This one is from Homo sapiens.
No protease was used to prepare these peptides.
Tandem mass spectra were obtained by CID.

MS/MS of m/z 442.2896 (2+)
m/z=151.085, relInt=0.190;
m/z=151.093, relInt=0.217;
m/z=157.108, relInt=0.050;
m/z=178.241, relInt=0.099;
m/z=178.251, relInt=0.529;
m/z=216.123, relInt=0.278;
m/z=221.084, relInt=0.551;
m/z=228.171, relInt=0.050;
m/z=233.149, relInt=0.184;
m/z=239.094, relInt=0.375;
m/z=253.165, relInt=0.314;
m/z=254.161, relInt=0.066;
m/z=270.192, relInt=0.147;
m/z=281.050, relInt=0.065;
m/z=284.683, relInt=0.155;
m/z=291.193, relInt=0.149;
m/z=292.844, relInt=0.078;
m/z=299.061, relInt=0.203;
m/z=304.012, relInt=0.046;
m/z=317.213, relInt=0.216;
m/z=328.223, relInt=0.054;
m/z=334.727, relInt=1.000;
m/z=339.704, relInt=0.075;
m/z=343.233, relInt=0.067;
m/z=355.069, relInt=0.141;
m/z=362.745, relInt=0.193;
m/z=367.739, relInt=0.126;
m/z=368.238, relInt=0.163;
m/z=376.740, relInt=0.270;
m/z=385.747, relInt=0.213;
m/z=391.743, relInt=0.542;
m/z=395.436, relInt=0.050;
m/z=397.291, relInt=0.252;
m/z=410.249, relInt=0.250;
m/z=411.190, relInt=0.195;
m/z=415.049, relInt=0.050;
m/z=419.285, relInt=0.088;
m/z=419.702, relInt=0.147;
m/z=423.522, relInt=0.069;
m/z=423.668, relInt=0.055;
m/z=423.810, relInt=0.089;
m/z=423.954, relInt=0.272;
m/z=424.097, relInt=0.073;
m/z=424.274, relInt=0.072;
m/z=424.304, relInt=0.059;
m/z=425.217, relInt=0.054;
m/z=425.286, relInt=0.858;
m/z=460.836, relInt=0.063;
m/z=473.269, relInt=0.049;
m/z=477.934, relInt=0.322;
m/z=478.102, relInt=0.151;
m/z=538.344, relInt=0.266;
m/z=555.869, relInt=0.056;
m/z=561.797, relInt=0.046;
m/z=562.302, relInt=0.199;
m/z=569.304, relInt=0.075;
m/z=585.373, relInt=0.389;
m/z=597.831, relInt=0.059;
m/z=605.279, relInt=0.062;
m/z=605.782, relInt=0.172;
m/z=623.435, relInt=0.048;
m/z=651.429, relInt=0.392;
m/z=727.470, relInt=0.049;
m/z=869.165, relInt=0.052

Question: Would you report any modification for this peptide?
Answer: Nope.

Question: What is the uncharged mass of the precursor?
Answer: 882.565 Da, found by subtracting 1.00728 from the m/z and multiplying the difference by 2.

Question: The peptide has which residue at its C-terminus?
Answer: Residue: leucine or isoleucine (L/I).

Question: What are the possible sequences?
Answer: RPGVKLTL
Confidence: very likely
Other candidates: none

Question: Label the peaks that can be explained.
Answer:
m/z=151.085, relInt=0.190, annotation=unknown;
m/z=151.093, relInt=0.217, annotation=unknown;
m/z=157.108, relInt=0.050, annotation=unknown;
m/z=178.241, relInt=0.099, annotation=unknown;
m/z=178.251, relInt=0.529, annotation=unknown;
m/z=216.123, relInt=0.278, annotation=unknown;
m/z=221.084, relInt=0.551, annotation=unknown;
m/z=228.171, relInt=0.050, annotation=unknown;
m/z=233.149, relInt=0.184, annotation=y2;
m/z=239.094, relInt=0.375, annotation=unknown;
m/z=253.165, relInt=0.314, annotation=unknown;
m/z=254.161, relInt=0.066, annotation=b2;
m/z=270.192, relInt=0.147, annotation=unknown;
m/z=281.050, relInt=0.065, annotation=unknown;
m/z=284.683, relInt=0.155, annotation=unknown;
m/z=291.193, relInt=0.149, annotation=unknown;
m/z=292.844, relInt=0.078, annotation=unknown;
m/z=299.061, relInt=0.203, annotation=unknown;
m/z=304.012, relInt=0.046, annotation=unknown;
m/z=317.213, relInt=0.216, annotation=b6-18^2+;
m/z=328.223, relInt=0.054, annotation=y3-18;
m/z=334.727, relInt=1.000, annotation=unknown;
m/z=339.704, relInt=0.075, annotation=unknown;
m/z=343.233, relInt=0.067, annotation=unknown;
m/z=355.069, relInt=0.141, annotation=unknown;
m/z=362.745, relInt=0.193, annotation=unknown;
m/z=367.739, relInt=0.126, annotation=b7-18^2+;
m/z=368.238, relInt=0.163, annotation=unknown;
m/z=376.740, relInt=0.270, annotation=b7^2+;
m/z=385.747, relInt=0.213, annotation=unknown;
m/z=391.743, relInt=0.542, annotation=unknown;
m/z=395.436, relInt=0.050, annotation=unknown;
m/z=397.291, relInt=0.252, annotation=unknown;
m/z=410.249, relInt=0.250, annotation=b4;
m/z=411.190, relInt=0.195, annotation=unknown;
m/z=415.049, relInt=0.050, annotation=unknown;
m/z=419.285, relInt=0.088, annotation=unknown;
m/z=419.702, relInt=0.147, annotation=unknown;
m/z=423.522, relInt=0.069, annotation=unknown;
m/z=423.668, relInt=0.055, annotation=unknown;
m/z=423.810, relInt=0.089, annotation=unknown;
m/z=423.954, relInt=0.272, annotation=unknown;
m/z=424.097, relInt=0.073, annotation=unknown;
m/z=424.274, relInt=0.072, annotation=unknown;
m/z=424.304, relInt=0.059, annotation=unknown;
m/z=425.217, relInt=0.054, annotation=unknown;
m/z=425.286, relInt=0.858, annotation=unknown;
m/z=460.836, relInt=0.063, annotation=unknown;
m/z=473.269, relInt=0.049, annotation=unknown;
m/z=477.934, relInt=0.322, annotation=unknown;
m/z=478.102, relInt=0.151, annotation=unknown;
m/z=538.344, relInt=0.266, annotation=b5;
m/z=555.869, relInt=0.056, annotation=unknown;
m/z=561.797, relInt=0.046, annotation=unknown;
m/z=562.302, relInt=0.199, annotation=unknown;
m/z=569.304, relInt=0.075, annotation=unknown;
m/z=585.373, relInt=0.389, annotation=unknown;
m/z=597.831, relInt=0.059, annotation=unknown;
m/z=605.279, relInt=0.062, annotation=unknown;
m/z=605.782, relInt=0.172, annotation=unknown;
m/z=623.435, relInt=0.048, annotation=a6;
m/z=651.429, relInt=0.392, annotation=b6;
m/z=727.470, relInt=0.049, annotation=y7;
m/z=869.165, relInt=0.052, annotation=unknown

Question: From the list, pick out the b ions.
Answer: b2, b4, b5, b6 and b7.

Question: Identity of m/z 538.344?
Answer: m/z 538.344: b5, the first 5 residues (RPGVK), charge 1+.

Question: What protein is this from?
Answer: Non-selective voltage-gated ion channel VDAC2 (VDAC2, P45880), residues 263 to 270; number of other genes with the same peptide: 1.